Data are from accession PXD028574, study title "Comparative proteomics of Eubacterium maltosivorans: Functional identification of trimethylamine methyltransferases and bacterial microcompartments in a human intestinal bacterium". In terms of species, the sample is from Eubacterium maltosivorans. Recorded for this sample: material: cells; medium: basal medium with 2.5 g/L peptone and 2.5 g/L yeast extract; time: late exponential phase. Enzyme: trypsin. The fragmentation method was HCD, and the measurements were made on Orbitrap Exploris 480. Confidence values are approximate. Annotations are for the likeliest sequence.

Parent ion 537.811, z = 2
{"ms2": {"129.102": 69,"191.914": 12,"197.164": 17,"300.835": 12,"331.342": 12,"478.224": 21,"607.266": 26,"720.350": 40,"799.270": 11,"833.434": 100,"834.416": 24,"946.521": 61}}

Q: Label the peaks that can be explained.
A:
478.224	y_4
607.266	y_5
720.350	y_6
833.434	y_7
946.521	y_8

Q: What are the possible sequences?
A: KLLLESSER - 0.99